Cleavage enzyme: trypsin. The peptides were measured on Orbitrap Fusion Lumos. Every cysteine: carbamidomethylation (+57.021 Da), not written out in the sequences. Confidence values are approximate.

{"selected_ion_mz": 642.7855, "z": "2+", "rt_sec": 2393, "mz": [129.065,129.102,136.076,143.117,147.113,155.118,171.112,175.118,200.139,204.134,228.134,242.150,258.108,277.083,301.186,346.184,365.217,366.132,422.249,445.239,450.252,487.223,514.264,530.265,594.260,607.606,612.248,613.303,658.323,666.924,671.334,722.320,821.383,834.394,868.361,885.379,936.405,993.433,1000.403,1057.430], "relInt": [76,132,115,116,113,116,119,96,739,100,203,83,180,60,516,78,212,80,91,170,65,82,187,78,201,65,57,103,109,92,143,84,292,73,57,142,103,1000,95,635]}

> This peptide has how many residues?
Number of residues: 11.

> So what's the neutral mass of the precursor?
Result 1283.556 Da; calc: (m/z − 1.00728) × 2.

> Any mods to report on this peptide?
Yes; oxidation on M8.

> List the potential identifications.
NLGDYQTM(ox)GNR
Est. probability: 99%
Lower-ranked matches: none

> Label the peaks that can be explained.
175.12 is y1, 346.18 is y3, 594.26 is y5, 722.32 is y6, 885.38 is y7, 1000.40 is y8, 1057.43 is y9, 228.13 is b2, 530.27 is y5-CH4SO, 658.32 is y6-CH4SO, 821.38 is y7-CH4SO, 868.36 is y7-NH3, 936.41 is y8-CH4SO, 993.43 is y9-CH4SO, 200.14 is a2, 136.08 is imm(Y)
Further peaks fit a co-eluting peptide: GIAAHYPEPSNK/2 at m/z 642.32, with 147.11 is y1, 171.11 is b2, 242.15 is b3, 445.24 is y4, 613.30 is b6, 671.33 is y6, 834.39 is y7